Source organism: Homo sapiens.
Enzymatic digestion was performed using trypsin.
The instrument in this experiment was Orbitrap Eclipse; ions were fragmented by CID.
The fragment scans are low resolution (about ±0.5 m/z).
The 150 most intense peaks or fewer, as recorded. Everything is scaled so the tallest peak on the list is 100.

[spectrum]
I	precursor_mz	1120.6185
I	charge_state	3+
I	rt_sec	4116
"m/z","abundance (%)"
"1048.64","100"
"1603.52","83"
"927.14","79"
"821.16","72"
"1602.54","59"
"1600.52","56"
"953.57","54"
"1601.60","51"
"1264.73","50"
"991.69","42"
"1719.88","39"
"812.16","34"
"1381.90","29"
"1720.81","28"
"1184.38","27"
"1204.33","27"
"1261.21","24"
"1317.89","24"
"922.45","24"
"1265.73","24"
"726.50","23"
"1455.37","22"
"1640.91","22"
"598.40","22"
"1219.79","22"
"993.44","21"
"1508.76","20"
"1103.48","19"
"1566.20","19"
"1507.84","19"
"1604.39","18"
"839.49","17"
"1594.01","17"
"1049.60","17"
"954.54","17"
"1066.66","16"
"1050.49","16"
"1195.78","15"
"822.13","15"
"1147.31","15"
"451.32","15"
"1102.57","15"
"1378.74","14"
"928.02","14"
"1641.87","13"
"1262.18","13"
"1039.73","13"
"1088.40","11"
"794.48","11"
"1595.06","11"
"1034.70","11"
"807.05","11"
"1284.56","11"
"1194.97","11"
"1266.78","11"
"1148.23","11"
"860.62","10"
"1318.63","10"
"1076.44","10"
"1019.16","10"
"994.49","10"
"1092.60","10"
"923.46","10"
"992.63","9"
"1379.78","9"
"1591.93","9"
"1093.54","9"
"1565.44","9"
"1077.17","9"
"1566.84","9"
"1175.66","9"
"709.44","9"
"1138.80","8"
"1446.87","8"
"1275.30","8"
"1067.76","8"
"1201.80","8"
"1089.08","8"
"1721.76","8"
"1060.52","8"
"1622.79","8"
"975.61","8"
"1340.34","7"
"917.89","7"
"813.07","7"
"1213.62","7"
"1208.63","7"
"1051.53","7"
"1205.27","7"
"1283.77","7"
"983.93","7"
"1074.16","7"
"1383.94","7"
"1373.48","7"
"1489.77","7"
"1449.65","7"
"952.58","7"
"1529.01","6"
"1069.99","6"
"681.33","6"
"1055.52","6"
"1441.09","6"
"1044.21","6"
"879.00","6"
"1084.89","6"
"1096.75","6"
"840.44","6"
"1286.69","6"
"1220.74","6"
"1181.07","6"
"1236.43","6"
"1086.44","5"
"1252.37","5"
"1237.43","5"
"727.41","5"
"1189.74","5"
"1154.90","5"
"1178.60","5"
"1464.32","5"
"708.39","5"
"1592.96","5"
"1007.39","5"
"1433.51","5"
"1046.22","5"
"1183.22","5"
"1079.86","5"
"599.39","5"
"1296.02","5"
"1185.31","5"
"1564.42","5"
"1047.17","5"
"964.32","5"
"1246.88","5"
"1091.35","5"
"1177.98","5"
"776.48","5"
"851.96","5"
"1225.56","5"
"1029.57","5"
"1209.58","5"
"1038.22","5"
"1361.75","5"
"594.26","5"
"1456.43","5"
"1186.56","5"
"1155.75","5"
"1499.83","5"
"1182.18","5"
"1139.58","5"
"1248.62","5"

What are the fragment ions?
y(1) at 451.32, b(3) at 594.26, y(2) at 598.40, y(2)+i at 599.39, b(4) at 681.33, y(3)-18 at 708.39, y(3)-17 at 709.44, y(3) at 726.50, y(3)+i at 727.41, b(5) at 794.48, y(11)(2+) at 812.16, b(11)(2+) at 821.16, y(4) at 839.49, y(4)+i at 840.44, y(12)(2+) or b(12)-18(2+) at 860.62, b(6) at 922.45, b(6)+i at 923.46, b(13)(2+) at 927.14, y(5) at 953.57, y(5)+i at 954.54, b(14)(2+) at 991.69, b(7) at 993.44, b(7)+i at 994.49, b(15)-18(2+) at 1039.73, b(15)(2+) or y(6)-18 at 1048.64, y(6) at 1066.66, y(6)+i at 1067.76, b(17)-18(2+) at 1138.80, y(16)(2+) at 1184.38, b(18)(2+) at 1204.33, b(10) at 1208.63, b(10)+i at 1209.58, y(17)(2+) at 1219.79, b(19)(2+) at 1261.21, y(8) at 1264.73, y(8)+i at 1265.73, y(18)(2+) at 1283.77, b(20)(2+) at 1317.89, y(19)(2+) at 1340.34, y(9)-17 at 1361.75, y(9) at 1378.74, y(9)+i at 1379.78, b(21)(2+) at 1381.90, y(20)(2+) at 1383.94, b(22)(2+) at 1455.37, y(10)-18 at 1489.77, y(22)(2+) at 1499.83, y(10) at 1507.84, y(10)+i at 1508.76, y(11) at 1622.79, b(11) at 1640.91, b(11)+i at 1641.87, y(12) at 1719.88, y(12)+i at 1720.81

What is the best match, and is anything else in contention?
[TMTpro]-GTMSLQAGASK[TMTpro]PDENPTINLQFK[TMTpro] (high, 99%)

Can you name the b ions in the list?
b3, b4, b5, b6, b7, b10, b11, b13, b14, b18, b19, b20, b21 and b22.

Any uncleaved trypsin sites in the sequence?
The peptide contains none.